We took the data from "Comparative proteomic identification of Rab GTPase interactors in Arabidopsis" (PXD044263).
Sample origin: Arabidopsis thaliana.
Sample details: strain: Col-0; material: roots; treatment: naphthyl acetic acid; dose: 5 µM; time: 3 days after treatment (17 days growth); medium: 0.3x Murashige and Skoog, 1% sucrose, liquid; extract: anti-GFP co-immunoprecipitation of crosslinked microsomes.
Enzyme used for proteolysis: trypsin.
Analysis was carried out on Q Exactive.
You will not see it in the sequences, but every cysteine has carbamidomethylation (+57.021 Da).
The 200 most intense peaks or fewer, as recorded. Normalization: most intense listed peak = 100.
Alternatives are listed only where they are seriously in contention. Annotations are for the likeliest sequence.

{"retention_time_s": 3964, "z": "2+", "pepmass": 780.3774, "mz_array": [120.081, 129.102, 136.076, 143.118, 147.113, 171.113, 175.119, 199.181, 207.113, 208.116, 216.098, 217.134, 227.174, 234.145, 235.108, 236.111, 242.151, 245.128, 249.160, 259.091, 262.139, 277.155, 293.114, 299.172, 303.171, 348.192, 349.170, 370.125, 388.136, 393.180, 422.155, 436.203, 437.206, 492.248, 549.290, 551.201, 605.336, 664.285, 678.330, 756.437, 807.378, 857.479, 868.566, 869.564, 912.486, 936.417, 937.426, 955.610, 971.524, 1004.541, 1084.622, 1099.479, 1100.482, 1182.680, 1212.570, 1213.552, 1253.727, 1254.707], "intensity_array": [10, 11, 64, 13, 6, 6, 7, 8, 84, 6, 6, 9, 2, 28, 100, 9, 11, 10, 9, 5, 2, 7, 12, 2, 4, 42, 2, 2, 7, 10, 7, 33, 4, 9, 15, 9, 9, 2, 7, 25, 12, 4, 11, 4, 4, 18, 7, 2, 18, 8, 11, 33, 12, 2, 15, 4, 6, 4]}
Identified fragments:
  147.113 y1
  234.145 y2
  349.170 y3
  436.203 y4
  549.290 y5
  678.330 y6
  807.378 y7
  936.417 y8
  1099.479 y9
  1212.570 y10
  235.108 b2
  348.192 b3
  129.102 y1-H2O
  207.113 a2
  199.181 internal LL-CO
  227.174 internal LL
  249.160 internal YL-CO
  259.091 internal EE
  277.155 internal YL
  293.114 internal YE
  370.125 internal EEE-H2O
  388.136 internal EEE
  422.155 internal YEE
  551.201 internal YEEE
  136.076 Y immonium
  208.116 a2 13C
  236.111 b2 13C
  437.206 y4 13C
  937.426 y8 13C
  1100.482 y9 13C
Top candidate: AYLLYEEEISDSK, probability 0.50 or AYILYEEEISDSK, probability 0.50
The I/L forms fit the peaks equally well.